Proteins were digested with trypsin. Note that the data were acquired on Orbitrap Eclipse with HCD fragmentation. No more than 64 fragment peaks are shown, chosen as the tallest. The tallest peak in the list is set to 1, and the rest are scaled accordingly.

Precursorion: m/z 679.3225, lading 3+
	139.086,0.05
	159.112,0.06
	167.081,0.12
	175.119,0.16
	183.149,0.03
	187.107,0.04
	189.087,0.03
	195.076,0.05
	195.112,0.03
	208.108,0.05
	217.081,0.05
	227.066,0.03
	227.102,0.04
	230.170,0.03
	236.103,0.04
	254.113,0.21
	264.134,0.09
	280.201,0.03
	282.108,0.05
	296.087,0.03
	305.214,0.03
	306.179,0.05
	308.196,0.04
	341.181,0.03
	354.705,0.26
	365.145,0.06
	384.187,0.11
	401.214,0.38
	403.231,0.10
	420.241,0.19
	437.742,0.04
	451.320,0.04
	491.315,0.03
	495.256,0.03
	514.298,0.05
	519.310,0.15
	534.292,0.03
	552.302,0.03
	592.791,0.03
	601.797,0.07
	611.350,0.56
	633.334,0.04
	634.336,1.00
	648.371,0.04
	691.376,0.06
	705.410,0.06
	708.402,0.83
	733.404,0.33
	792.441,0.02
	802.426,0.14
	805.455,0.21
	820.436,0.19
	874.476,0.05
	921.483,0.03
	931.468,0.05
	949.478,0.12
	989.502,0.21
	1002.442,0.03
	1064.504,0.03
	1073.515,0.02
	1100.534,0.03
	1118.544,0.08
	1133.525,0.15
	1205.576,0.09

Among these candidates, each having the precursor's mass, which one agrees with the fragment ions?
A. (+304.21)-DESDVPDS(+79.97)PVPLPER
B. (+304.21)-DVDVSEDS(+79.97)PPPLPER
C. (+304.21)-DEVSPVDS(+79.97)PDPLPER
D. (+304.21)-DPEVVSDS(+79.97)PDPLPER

Answer: B ((+304.21)-DVDVSEDS(+79.97)PPPLPER).

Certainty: 99%
Fragment annotation:
- internal VS-CO, 159.11
- y1, 175.12
- internal VS, 187.11
- internal SE-CO, 189.09
- internal PP, 195.11
- internal SE, 217.08
- internal PE, 227.10
- whole tag, 305.21
- y5 2+, 306.18
- internal PPL, 308.20
- y6 2+, 354.71
- y3-NH3, 384.19
- y3, 401.21
- y7 2+, 403.23
- b1, 420.24
- y8-H3PO4 2+, 437.74
- a2, 491.32
- y9-H3PO4 2+, 495.26
- y4, 514.30
- b2, 519.31
- internal PPLPE, 534.29
- y5, 611.35
- b3, 634.34
- y6-NH3, 691.38
- a4, 705.41
- y6, 708.40
- b4, 733.40
- a5, 792.44
- b5-H2O, 802.43
- y7, 805.46
- b5, 820.44
- y8-H3PO4, 874.48
- a6, 921.48
- b6-H2O, 931.47
- b6, 949.48
- y9-H3PO4, 989.50
- b7, 1064.50
- y10-H3PO4, 1118.54
- b8-H3PO4, 1133.53
- y11-H3PO4, 1205.58